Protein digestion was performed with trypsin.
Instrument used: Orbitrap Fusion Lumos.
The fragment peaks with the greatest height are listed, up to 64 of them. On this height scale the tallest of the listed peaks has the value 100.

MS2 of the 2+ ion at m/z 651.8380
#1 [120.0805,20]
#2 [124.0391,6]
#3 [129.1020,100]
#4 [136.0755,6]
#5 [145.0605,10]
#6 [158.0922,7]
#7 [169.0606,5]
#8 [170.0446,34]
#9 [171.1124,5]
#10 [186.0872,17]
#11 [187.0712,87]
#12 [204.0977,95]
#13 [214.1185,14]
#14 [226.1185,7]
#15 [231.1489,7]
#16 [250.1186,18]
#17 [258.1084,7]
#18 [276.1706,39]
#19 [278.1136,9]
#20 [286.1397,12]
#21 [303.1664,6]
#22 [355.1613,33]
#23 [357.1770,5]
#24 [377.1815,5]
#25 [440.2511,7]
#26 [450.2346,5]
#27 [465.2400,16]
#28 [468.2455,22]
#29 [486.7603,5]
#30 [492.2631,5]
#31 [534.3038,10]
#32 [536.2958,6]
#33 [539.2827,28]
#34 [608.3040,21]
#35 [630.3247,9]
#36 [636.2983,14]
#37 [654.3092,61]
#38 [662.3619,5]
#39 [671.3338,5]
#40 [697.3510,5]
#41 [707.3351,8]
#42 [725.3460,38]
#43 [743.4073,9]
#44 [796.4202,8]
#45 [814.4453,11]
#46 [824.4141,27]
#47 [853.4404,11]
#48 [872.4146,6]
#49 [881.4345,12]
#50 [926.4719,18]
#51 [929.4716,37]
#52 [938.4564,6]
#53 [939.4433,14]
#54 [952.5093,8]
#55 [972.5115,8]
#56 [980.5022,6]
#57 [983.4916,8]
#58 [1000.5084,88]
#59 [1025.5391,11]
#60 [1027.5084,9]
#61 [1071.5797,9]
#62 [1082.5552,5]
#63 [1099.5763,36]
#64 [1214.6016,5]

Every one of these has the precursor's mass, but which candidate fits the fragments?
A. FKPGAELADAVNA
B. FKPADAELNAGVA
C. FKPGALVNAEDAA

A, peptide FKPGAELADAVNA.

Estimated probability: 99%
Peak labels: 120.0805 = immonium F, 171.1124 = int(AV), 186.0872 = y2-H2O, 187.0712 = y2-NH3, 204.0977 = y2, 214.1185 = int(VN), 226.1185 = int(PGA), 258.1084 = int(GAE), 276.1706 = b2, 286.1397 = y3-NH3, 303.1664 = y3, 355.1613 = int(PGAE), 357.1770 = y4-NH3, 465.2400 = b9^2, 468.2455 = int(PGAEL), 539.2827 = int(PGAELA), 630.3247 = b6, 743.4073 = b7, 814.4453 = b8, 929.4716 = b9, 972.5115 = a10, 983.4916 = b10-NH3, 1000.5084 = b10, 1027.5084 = y11, 1071.5797 = a11, 1082.5552 = b11-NH3, 1099.5763 = b11